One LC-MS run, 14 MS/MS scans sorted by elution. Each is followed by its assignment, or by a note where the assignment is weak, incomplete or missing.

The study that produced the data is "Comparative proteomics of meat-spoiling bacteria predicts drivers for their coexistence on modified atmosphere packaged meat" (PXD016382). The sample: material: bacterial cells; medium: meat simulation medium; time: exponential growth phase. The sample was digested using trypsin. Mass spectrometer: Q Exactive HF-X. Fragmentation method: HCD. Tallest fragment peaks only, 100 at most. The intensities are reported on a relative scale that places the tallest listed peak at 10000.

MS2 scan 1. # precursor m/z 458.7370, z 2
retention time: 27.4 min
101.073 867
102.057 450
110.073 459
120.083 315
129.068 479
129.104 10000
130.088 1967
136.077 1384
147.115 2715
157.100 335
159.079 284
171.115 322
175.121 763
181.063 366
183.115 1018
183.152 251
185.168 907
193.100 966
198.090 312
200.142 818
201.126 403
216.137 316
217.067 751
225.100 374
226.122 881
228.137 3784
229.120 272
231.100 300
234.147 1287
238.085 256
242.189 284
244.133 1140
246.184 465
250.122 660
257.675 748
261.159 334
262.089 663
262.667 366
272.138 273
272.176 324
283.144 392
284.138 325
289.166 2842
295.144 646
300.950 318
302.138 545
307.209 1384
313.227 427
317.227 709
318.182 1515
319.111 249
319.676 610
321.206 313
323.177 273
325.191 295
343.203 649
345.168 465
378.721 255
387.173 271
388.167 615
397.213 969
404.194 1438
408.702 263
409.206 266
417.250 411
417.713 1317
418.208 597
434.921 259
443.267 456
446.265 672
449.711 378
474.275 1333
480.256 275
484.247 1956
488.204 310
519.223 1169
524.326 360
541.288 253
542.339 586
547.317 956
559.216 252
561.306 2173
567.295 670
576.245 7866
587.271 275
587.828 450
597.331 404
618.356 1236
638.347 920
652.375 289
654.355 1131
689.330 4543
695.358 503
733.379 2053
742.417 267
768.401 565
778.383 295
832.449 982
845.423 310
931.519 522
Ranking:
* AGVIGN(deam)DNR, 0.90
Theoretical neutral mass: 915.4410 Da
Precursor error: +20.1 ppm
Fragment assignments: 175.121 [y1]; 289.166 [y2]; 404.194 [y3]; 519.223 [y4]; 576.245 [y5]; 689.330 [y6]; 345.168 [y6²⁺]; 845.423 [y8]; 129.068 [b2]; 228.137 [b3]; 272.138 [y2-NH3]; 559.216 [y5-NH3]; 101.073 [a2]; 200.142 [a3]

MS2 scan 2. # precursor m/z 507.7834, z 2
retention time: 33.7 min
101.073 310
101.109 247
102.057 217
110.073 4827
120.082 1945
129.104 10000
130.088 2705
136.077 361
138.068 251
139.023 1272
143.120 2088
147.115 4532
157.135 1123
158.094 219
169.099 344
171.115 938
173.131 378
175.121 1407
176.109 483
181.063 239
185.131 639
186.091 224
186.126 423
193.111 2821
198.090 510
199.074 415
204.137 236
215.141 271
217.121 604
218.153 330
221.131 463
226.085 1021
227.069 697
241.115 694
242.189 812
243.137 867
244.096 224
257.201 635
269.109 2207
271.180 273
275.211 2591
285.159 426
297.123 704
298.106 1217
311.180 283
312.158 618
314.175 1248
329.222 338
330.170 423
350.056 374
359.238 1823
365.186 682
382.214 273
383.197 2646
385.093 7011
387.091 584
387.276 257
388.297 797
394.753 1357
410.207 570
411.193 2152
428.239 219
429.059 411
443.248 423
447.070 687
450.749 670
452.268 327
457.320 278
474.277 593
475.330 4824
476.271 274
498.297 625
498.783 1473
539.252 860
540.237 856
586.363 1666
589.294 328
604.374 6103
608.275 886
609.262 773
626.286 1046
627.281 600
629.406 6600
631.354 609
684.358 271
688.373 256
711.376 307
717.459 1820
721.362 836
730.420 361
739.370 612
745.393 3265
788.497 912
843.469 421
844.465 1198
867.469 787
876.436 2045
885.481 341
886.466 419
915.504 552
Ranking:
* VANVNDAIAK, 0.40
* another sequence or form, 0.60
Fragment assignments: 147.115 [y1]; 218.153 [y2]; 631.354 [y6]; 730.420 [y7]; 844.465 [y8]; 915.504 [y9]; 171.115 [b2]; 285.159 [b3]; 129.104 [y1-H2O]; 130.088 [y1-NH3]; 143.120 [a2]; 498.783 [parent-H2O²⁺]; 101.109 [immonium K]

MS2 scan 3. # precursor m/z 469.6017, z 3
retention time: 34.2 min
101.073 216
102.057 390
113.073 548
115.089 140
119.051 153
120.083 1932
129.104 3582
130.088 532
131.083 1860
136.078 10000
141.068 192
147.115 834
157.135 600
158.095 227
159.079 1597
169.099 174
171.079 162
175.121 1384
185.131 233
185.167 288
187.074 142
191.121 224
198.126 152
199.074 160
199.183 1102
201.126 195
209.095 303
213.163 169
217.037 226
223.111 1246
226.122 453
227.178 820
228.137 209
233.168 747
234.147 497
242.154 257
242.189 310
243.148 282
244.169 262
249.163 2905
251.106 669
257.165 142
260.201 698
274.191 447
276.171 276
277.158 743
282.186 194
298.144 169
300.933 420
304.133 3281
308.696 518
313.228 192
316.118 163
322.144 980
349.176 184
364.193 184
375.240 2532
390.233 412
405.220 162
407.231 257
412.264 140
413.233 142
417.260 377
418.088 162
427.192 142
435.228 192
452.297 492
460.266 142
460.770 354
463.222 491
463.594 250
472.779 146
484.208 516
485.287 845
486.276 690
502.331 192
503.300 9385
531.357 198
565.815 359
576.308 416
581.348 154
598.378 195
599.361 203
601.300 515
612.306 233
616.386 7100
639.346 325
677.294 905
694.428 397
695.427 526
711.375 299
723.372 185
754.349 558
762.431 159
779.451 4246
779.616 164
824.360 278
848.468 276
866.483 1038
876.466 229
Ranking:
* KFADANEKLEIK as its M+1 isotope, 0.60
* another sequence or form, 0.40
Fragment assignments: 147.115 [y1]; 260.201 [y2]; 502.331 [y4]; 472.779 [y8²⁺]; 565.815 [y10²⁺]; 639.346 [y11²⁺]; 129.104 [y1-H2O]; 130.088 [y1-NH3]; 242.189 [y2-H2O]; 223.111 [b4-NH3²⁺]; 463.594 [parent-NH3³⁺]; 102.057 [immonium E]; 120.083 [immonium F]

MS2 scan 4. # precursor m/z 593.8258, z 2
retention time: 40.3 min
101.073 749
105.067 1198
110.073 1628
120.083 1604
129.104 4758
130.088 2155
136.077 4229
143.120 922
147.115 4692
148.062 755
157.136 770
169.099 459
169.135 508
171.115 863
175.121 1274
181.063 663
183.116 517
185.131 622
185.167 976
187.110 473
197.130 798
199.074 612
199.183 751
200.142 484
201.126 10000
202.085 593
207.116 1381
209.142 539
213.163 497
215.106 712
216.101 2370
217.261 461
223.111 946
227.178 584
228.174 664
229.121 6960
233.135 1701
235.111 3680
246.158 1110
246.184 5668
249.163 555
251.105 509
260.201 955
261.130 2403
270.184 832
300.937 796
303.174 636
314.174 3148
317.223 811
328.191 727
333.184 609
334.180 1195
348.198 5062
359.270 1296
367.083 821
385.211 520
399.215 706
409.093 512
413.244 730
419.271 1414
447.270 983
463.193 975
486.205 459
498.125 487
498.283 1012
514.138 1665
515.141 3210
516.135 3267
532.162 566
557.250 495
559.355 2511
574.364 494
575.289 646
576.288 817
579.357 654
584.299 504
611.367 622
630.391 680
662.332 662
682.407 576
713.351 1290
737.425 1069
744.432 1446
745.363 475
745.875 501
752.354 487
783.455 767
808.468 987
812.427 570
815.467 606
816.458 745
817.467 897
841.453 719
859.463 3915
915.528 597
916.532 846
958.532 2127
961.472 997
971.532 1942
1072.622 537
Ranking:
* DLVDNAP(ox)SIVK, 0.75
* another sequence or form, 0.25
Fragment assignments: 147.115 [y1]; 246.184 [y2]; 359.270 [y3]; 559.355 [y5]; 630.391 [y6]; 744.432 [y7]; 859.463 [y8]; 958.532 [y9]; 229.121 [b2]; 328.191 [b3]; 129.104 [y1-H2O]; 130.088 [y1-NH3]; 228.174 [y2-H2O]; 841.453 [y8-H2O]; 201.126 [a2]; 314.174 [int(P(ox)SI)]; 385.211 [int(AP(ox)SI)]; 413.244 [int(P(ox)SIV)]

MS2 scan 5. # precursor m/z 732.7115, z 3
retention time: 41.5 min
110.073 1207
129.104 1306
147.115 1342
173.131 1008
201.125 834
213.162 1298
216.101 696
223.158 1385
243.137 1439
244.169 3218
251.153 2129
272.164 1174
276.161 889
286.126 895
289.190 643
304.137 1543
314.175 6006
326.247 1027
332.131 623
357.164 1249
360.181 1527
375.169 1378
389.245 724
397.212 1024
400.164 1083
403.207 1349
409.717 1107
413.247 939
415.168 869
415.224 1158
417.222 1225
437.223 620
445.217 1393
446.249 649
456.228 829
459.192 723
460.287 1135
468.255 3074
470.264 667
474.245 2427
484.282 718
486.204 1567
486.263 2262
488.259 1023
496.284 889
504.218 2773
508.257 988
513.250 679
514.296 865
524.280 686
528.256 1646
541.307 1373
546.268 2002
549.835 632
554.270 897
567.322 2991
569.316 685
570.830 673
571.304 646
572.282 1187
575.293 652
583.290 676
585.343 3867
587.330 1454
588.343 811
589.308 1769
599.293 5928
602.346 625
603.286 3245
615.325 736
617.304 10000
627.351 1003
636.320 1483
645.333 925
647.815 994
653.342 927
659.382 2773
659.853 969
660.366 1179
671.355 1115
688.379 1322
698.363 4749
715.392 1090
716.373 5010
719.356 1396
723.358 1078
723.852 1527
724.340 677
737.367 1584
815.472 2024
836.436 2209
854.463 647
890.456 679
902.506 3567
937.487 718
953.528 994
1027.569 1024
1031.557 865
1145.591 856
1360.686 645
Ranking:
* HIAN(deam)AQTVTNNESGVAQAIEK, 0.95
Theoretical neutral mass: 2195.0818 Da
Precursor error: +14.0 ppm
Fragment assignments: 147.115 [y1]; 276.161 [y2]; 389.245 [y3]; 460.287 [y4]; 588.343 [y5]; 659.382 [y6]; 815.472 [y8]; 902.506 [y9]; 1031.557 [y10]; 1145.591 [y11]; 1360.686 [y13]; 251.153 [b2]; 437.223 [b4]; 508.257 [b5]; 636.320 [b6]; 737.367 [b7]; 836.436 [b8]; 937.487 [b9]; 583.290 [b11²⁺]; 647.815 [b12²⁺]; 129.104 [y1-H2O]; 719.356 [b7-H2O]; 360.181 [b7-H2O²⁺]; 409.717 [b8-H2O²⁺]; 223.158 [a2]; 314.175 [int(AIE)]; 459.192 [int(TNNE)]; 110.073 [immonium H]

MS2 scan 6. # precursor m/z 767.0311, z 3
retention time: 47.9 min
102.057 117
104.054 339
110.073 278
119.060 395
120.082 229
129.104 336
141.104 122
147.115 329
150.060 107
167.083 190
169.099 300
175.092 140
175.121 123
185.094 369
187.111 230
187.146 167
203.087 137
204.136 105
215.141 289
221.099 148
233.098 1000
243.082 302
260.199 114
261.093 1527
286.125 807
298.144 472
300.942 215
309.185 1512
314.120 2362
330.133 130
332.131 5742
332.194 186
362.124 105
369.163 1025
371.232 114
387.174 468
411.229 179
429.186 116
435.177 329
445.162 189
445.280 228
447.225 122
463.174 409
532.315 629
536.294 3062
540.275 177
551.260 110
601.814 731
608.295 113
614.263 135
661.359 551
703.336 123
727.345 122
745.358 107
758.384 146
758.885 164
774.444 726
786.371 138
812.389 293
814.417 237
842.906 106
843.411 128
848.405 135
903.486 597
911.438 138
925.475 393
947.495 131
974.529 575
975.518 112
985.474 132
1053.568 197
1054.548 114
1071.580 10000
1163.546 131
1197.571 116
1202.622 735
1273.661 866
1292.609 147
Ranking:
* DVDFHLGNAEVHALM(ox)GEN(deam)GAGK as its M+1 isotope, 0.75
* another sequence or form, 0.25
Fragment assignments: 147.115 [y1]; 204.136 [y2]; 332.194 [y4]; 447.225 [y5]; 551.260 [y11²⁺]; 786.371 [y16²⁺]; 842.906 [y17²⁺]; 911.438 [y18²⁺]; 330.133 [b3]; 614.263 [b5]; 727.345 [b6]; 1197.571 [b11]; 703.336 [b13²⁺]; 129.104 [y1-H2O]; 187.111 [a2]; 745.358 [parent-CH4SO³⁺]; 102.057 [immonium E]; 104.054 [immonium M]; 110.073 [immonium H]; 120.082 [immonium F]; 843.411 [y17²⁺+i]

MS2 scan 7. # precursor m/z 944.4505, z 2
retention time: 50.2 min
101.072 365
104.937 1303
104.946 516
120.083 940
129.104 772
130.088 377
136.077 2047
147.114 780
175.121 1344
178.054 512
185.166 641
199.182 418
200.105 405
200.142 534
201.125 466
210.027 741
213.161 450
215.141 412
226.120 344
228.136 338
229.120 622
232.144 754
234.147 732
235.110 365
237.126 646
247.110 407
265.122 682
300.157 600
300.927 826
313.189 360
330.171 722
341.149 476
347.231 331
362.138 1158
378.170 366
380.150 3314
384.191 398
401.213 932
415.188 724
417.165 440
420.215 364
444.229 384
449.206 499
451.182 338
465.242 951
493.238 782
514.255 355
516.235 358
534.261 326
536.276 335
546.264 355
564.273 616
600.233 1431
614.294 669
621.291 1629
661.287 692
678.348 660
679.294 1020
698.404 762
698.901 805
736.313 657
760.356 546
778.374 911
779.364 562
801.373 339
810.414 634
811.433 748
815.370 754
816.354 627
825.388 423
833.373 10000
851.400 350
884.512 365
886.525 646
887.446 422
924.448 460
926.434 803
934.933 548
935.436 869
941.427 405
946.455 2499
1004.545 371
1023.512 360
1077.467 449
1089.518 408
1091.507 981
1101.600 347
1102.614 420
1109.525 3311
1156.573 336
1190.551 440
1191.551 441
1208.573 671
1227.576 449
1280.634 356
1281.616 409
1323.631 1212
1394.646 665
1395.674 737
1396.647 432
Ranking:
* YTDLADVYIPDSNADSK as its M+1 isotope, 0.99
Theoretical neutral mass: 1885.8582 Da
Fragment assignments: 147.114 [y1]; 234.147 [y2]; 420.215 [y4]; 534.261 [y5]; 621.291 [y6]; 736.313 [y7]; 833.373 [y8]; 946.455 [y9]; 1109.525 [y10]; 1208.573 [y11]; 1323.631 [y12]; 1394.646 [y13]; 265.122 [b2]; 380.150 [b3]; 493.238 [b4]; 564.273 [b5]; 679.294 [b6]; 778.374 [b7]; 941.427 [b8]; 129.104 [y1-H2O]; 130.088 [y1-NH3]; 516.235 [y5-H2O]; 815.370 [y8-H2O]; 816.354 [y8-NH3]; 1091.507 [y10-H2O]; 1191.551 [y11-NH3]; 247.110 [b2-H2O]; 362.138 [b3-H2O]; 546.264 [b5-H2O]; 661.287 [b6-H2O]; 760.356 [b7-H2O]; 237.126 [a2]; 465.242 [a4]; 536.276 [a5]; 934.933 [parent-H2O²⁺]; 935.436 [parent-NH3²⁺]; 201.125 [int(DL-CO)]; 229.120 [int(DL)]; 300.157 [int(DLA)]; 330.171 [int(TDL)]; 378.170 [int(DVY)]; 415.188 [int(DLAD)]; 449.206 [int(ADVY)]; 600.233 [int(PDSNAD)]; 136.077 [immonium Y]

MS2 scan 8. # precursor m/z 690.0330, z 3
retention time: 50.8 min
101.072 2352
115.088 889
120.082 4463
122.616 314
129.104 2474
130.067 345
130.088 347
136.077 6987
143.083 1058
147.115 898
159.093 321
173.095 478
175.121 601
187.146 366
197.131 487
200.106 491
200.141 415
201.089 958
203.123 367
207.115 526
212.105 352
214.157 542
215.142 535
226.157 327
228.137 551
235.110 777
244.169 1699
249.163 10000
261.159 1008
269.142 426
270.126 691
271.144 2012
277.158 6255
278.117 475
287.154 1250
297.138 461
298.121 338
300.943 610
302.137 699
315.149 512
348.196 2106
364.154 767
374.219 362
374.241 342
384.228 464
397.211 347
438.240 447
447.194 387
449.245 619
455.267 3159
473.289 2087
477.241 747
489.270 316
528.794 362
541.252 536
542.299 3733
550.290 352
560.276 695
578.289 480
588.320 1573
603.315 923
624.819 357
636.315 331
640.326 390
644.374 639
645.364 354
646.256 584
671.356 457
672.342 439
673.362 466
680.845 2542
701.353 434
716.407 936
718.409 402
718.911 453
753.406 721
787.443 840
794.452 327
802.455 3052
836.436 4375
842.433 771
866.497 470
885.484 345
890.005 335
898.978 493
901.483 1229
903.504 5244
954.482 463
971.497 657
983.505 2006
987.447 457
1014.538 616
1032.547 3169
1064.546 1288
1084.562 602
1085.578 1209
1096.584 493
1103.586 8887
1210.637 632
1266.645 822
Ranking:
* AAQLVDEKN(deam)LFFTDVQAR as its M+2 isotope, 0.80
* AAQLVDEKNLFFTDVQAR as its M+3 isotope, 0.10
Fragment assignments, taking the likeliest candidate: 175.121 [y1]; 374.219 [y3]; 473.289 [y4]; 588.320 [y5]; 836.436 [y7]; 983.505 [y8]; 1096.584 [y9]; 143.083 [b2]; 271.144 [b3]; 384.228 [b4]; 542.299 [b10²⁺]; 671.356 [y6-H2O]; 672.342 [y6-NH3]; 477.241 [b9-NH3²⁺]; 680.845 [b12-NH3²⁺]; 115.088 [a2]; 101.072 [immonium Q]; 120.082 [immonium F]

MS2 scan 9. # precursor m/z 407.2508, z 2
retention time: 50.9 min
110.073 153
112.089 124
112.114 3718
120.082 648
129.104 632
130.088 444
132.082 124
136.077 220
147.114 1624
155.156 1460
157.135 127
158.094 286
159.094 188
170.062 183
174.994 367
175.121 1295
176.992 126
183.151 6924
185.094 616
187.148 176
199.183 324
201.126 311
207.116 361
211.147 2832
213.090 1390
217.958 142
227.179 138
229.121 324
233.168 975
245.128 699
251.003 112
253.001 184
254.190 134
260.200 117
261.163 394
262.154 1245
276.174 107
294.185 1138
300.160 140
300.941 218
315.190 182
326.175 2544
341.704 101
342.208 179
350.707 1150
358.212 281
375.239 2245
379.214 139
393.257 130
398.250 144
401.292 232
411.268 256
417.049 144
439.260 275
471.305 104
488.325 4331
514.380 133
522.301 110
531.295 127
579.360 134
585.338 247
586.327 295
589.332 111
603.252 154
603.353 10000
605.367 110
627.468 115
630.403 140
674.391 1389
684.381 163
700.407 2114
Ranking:
* (+26)-IADLISR, 0.80
* another sequence or form, 0.20
Fragment assignments: 175.121 [y1]; 262.154 [y2]; 375.239 [y3]; 488.325 [y4]; 603.353 [y5]; 674.391 [y6]; 211.147 [b2]; 326.175 [b3]; 439.260 [b4]; 158.094 [y1-NH3]; 245.128 [y2-NH3]; 358.212 [y3-NH3]; 585.338 [y5-H2O]; 586.327 [y5-NH3]; 112.114 [a1]; 183.151 [a2]; 411.268 [a4]; 199.183 [int(LI-CO)]; 201.126 [int(IS)]; 227.179 [int(LI)]; 229.121 [int(DL)]; 300.160 [int(ADL)]; 342.208 [int(DLI)]; 112.089 [immonium R-NH3]

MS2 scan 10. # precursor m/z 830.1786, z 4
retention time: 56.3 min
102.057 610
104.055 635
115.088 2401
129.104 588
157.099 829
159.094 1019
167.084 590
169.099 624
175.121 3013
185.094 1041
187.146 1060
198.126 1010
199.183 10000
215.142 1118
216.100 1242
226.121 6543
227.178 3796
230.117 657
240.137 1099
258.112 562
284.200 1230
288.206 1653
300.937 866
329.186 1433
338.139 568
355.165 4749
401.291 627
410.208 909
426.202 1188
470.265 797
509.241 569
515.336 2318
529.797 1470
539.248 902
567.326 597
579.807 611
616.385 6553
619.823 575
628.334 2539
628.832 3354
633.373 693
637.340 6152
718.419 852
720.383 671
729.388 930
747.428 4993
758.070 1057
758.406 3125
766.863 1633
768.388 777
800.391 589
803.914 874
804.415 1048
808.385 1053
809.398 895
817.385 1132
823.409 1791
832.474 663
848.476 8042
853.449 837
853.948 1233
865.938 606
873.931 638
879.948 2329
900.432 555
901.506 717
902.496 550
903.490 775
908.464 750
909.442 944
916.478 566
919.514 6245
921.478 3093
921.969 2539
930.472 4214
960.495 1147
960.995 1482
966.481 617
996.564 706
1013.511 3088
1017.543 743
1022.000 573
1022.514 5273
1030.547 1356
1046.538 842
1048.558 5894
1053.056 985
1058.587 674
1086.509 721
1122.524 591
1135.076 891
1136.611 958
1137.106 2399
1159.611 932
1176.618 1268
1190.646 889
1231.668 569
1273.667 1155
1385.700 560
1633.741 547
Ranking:
* LIGADDFYDKHAGELLTPSPQEATMTNLIR as its M+1 isotope, 0.99
Theoretical neutral mass: 3315.6445 Da
Fragment assignments: 175.121 [y1]; 288.206 [y2]; 401.291 [y3]; 515.336 [y4]; 616.385 [y5]; 747.428 [y6]; 848.476 [y7]; 919.514 [y8]; 1048.558 [y9]; 1176.618 [y10]; 1273.667 [y11]; 637.340 [y11²⁺]; 729.388 [y13²⁺]; 227.178 [b2]; 284.200 [b3]; 470.265 [b5]; 766.863 [b14²⁺]; 823.409 [b15²⁺]; 879.948 [b16²⁺]; 930.472 [b17²⁺]; 1022.514 [b19²⁺]; 1135.076 [b21²⁺]; 901.506 [y8-H2O]; 1030.547 [y9-H2O]; 579.807 [y10-H2O²⁺]; 628.334 [y11-H2O²⁺]; 628.832 [y11-NH3²⁺]; 720.383 [y13-H2O²⁺]; 1013.511 [b19-H2O²⁺]; 199.183 [a2]; 157.099 [int(PS-CO)]; 167.084 [int(PS-H2O)]; 185.094 [int(PS)]; 187.146 [int(LT-CO)]; 198.126 [int(PQ-CO)]; 215.142 [int(LT)]; 216.100 [int(TN)]; 226.121 [int(PQ)]; 230.117 [int(QE-CO)]; 258.112 [int(QE)]; 329.186 [int(TNL)]; 355.165 [int(PQE)]; 410.208 [int(PSPQ)]; 426.202 [int(PQEA)]; 102.057 [immonium E]; 104.055 [immonium M]

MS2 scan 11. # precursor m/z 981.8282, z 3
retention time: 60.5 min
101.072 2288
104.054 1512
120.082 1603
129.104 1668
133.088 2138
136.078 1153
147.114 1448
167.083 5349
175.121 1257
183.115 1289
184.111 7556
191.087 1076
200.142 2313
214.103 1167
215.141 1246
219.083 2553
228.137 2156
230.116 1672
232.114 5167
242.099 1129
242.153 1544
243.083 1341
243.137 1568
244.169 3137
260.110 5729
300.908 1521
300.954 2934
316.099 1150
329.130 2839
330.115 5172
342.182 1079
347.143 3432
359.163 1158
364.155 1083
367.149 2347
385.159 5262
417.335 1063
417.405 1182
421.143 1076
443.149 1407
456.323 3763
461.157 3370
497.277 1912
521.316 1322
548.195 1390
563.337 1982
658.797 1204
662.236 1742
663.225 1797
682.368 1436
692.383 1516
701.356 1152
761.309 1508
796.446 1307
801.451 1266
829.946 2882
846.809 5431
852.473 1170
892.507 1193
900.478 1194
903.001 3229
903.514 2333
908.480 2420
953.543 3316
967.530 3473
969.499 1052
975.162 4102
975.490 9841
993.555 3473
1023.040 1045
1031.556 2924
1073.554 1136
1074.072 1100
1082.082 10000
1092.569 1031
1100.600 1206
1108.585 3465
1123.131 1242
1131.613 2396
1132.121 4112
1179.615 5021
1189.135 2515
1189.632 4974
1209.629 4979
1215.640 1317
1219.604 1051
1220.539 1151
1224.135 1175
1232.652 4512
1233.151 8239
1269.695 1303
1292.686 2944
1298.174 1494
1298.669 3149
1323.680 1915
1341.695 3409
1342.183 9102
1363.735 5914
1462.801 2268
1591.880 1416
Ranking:
* QMSMSDVTQETLQVALADTTVERYPK as its M+2 isotope, 0.99
Theoretical neutral mass: 2940.4209 Da
Fragment assignments: 147.114 [y1]; 244.169 [y2]; 563.337 [y4]; 692.383 [y5]; 892.507 [y7]; 993.555 [y8]; 497.277 [y8²⁺]; 1108.585 [y9]; 1179.615 [y10]; 1292.686 [y11]; 1363.735 [y12]; 682.368 [y12²⁺]; 1462.801 [y13]; 852.473 [y15²⁺]; 903.001 [y16²⁺]; 967.530 [y17²⁺]; 1031.556 [y18²⁺]; 1082.082 [y19²⁺]; 1131.613 [y20²⁺]; 1189.135 [y21²⁺]; 1232.652 [y22²⁺]; 1298.174 [y23²⁺]; 1341.695 [y24²⁺]; 260.110 [b2]; 347.143 [b3]; 129.104 [y1-H2O]; 1023.040 [y18-NH3²⁺]; 1073.554 [y19-NH3²⁺]; 1224.135 [y22-NH3²⁺]; 242.099 [b2-H2O]; 243.083 [b2-NH3]; 329.130 [b3-H2O]; 330.115 [b3-NH3]; 461.157 [b4-NH3]; 548.195 [b5-NH3]; 662.236 [b6-H2O]; 663.225 [b6-NH3]; 761.309 [b7-H2O]; 101.072 [a1]; 232.114 [a2]; 975.162 [parent-H2O³⁺]; 975.490 [parent-NH3³⁺]; 191.087 [int(MS-CO)]; 200.142 [int(QV-CO)]; 215.141 [int(TL)]; 219.083 [int(MS)]; 228.137 [int(QV)]; 230.116 [int(TQ)]; 242.153 [int(LQ)]; 359.163 [int(TQE)]; 421.143 [int(SMSD)]; 104.054 [immonium M]; 136.078 [immonium Y]; 1132.121 [y20²⁺+i]; 1189.632 [y21²⁺+i]; 1233.151 [y22²⁺+i]; 1298.669 [y23²⁺+i]

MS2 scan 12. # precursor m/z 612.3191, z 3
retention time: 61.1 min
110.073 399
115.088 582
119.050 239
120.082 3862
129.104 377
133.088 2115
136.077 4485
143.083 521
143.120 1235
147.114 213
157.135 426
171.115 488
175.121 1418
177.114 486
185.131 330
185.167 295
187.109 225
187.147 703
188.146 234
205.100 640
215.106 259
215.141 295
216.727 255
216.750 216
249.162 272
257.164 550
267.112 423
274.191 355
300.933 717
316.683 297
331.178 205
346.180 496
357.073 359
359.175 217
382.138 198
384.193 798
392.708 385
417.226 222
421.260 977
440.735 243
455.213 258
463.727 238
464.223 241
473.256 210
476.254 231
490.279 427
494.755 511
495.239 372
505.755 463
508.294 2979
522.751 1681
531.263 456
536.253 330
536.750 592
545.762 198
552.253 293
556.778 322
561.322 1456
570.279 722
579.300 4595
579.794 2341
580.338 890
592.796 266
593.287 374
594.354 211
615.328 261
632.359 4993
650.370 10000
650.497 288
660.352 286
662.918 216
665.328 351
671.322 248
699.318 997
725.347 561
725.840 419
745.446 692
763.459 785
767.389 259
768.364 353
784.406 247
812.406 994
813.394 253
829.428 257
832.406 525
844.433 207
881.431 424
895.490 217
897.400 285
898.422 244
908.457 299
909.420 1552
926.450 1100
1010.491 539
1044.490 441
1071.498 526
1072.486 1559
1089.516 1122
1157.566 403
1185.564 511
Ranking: none found

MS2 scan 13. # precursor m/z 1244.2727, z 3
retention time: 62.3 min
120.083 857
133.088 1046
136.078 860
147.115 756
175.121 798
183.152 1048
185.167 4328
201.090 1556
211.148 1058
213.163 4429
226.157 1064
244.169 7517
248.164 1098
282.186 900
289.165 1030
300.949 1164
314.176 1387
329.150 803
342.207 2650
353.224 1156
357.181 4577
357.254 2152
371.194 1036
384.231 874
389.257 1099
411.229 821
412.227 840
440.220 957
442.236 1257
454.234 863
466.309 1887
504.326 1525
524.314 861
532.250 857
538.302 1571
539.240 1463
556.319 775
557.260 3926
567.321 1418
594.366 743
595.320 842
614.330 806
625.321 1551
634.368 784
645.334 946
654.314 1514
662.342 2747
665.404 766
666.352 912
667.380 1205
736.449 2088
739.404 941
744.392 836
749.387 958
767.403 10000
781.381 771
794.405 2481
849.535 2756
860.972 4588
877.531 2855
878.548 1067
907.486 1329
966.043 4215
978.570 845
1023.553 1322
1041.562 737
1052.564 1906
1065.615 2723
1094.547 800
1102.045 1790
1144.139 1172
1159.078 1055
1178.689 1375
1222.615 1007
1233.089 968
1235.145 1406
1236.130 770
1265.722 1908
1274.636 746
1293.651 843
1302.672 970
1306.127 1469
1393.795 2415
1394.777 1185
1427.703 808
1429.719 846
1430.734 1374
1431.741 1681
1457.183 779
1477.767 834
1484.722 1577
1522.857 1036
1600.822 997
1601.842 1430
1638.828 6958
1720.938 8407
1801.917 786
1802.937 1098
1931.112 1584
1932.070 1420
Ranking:
* IVEYGTVDEIFFNPQHPYTWGLLNSM(ox)PTTDTK as its M+1 isotope, 0.60
* IVEYGTVDEIFFN(deam)PQHPYTWGLLNSM(ox)PTTDTK, 0.25
* another sequence or form, 0.15
Fragment assignments, taking the likeliest candidate: 147.115 [y1]; 248.164 [y2]; 662.342 [y6]; 1293.651 [y12]; 1102.045 [y19²⁺]; 1159.078 [y20²⁺]; 1306.127 [y22²⁺]; 1484.722 [y25²⁺]; 213.163 [b2]; 342.207 [b3]; 645.334 [b6-H2O]; 185.167 [a2]; 1222.615 [parent-CH4SO³⁺]; 120.083 [immonium F]; 136.078 [immonium Y]

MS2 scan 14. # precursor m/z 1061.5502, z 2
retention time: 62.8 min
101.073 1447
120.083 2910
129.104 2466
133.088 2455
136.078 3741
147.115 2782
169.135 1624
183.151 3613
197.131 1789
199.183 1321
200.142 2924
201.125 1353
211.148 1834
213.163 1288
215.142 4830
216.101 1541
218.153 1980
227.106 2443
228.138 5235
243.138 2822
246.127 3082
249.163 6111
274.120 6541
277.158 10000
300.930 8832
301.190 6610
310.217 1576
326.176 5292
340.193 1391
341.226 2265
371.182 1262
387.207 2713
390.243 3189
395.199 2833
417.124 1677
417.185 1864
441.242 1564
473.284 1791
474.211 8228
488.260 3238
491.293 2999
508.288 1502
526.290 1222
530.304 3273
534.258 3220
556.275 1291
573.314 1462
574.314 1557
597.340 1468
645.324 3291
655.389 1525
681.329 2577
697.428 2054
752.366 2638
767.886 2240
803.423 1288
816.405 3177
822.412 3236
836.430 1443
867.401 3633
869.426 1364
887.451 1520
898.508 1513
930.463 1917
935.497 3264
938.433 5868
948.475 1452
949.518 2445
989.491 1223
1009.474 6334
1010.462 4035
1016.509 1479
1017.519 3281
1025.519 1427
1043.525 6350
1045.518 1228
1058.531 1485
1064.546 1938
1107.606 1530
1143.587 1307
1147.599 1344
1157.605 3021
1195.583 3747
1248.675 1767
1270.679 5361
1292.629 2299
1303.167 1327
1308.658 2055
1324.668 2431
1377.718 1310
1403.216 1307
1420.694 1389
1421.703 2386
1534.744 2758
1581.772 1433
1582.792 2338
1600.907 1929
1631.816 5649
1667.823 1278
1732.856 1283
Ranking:
* YLLTPEIFEELEN(deam)TQPGK, 0.98
Theoretical neutral mass: 2121.0518 Da
Precursor error: +16.1 ppm
Fragment assignments: 147.115 [y1]; 301.190 [y3]; 530.304 [y5]; 645.324 [y6]; 887.451 [y8]; 1016.509 [y9]; 1292.629 [y11]; 1534.744 [y13]; 767.886 [y13²⁺]; 1631.816 [y14]; 816.405 [y14²⁺]; 1732.856 [y15]; 277.158 [b2]; 390.243 [b3]; 491.293 [b4]; 129.104 [y1-H2O]; 473.284 [b4-H2O]; 249.163 [a2]; 340.193 [int(PEI)]; 441.242 [int(LTPE)]; 101.073 [immonium Q]; 120.083 [immonium F]; 136.078 [immonium Y]